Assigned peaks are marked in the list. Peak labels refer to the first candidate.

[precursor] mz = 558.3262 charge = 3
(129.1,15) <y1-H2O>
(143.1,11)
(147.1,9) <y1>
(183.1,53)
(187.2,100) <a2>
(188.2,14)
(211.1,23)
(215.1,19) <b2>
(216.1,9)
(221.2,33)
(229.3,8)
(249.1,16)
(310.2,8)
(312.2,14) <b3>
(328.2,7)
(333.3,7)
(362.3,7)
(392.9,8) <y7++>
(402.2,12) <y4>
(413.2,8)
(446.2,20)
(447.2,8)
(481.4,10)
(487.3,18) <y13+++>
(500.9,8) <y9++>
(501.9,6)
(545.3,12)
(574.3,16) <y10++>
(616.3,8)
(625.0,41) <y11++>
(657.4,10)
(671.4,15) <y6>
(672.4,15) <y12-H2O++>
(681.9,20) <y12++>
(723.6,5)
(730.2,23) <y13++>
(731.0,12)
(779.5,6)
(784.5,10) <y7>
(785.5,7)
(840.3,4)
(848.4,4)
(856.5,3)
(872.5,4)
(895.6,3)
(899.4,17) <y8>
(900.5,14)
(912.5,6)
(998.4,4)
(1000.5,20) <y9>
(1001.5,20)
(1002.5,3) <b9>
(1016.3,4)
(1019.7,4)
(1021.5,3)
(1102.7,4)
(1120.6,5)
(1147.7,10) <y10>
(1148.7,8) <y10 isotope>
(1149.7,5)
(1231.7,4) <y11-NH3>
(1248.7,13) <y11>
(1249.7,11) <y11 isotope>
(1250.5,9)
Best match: TIPLTFTDIIRPGTK - 0.99
Mods: none | Elemental formula: C77H129N19O22 | Calculated monoisotopic mass: 1671.9560 Da | Error: +0.5 ppm | Intensity explained: 51% | Backbone bonds with an ion: 10 of 14 | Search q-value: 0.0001 | Source protein: J domain-containing protein (XELAEV_18018953mg, A0A974DFX5) | Residues: 287-301

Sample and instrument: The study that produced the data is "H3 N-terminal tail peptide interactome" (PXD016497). The sample was obtained from Xenopus laevis. The sample: material: egg extract; extract: biotinylated H3.3 N-terminal tail peptide pull-down, streptavidin beads. Proteolytic enzyme: trypsin. Instrument: Orbitrap Fusion (fragmentation by HCD). Fragment m/z values are accurate only to about 0.5.